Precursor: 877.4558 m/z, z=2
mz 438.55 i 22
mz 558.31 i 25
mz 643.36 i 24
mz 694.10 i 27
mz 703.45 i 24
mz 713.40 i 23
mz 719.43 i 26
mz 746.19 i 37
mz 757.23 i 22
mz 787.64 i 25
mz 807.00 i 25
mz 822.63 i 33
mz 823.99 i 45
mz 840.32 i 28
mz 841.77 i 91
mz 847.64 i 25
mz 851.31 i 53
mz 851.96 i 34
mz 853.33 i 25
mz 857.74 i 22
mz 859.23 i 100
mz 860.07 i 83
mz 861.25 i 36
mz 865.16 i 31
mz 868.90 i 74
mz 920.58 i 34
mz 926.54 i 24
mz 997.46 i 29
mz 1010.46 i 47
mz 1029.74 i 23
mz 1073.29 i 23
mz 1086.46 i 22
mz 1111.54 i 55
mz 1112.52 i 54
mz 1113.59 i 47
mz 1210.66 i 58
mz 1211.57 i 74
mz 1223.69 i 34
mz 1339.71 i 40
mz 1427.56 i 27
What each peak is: 997.46 = y9, 1111.54 = y10, 1210.66 = y11, 719.43 = y13^2+, 643.36 = b6, 757.23 = b7, 1086.46 = b10, 1223.69 = b11, 840.32 = b8-H2O
Top candidate: STQVQVNTDLHAELAK
Reliability: 75%

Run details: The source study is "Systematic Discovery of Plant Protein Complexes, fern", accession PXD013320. The origin of the sample is Ceratopteris richardii. The sample: run type: fraction series; material: frond extract; extract: native extract, size exclusion chromatography. Digested with trypsin. Instrument of acquisition: Orbitrap Fusion. MS2 resolution: low (0.5 m/z tolerance).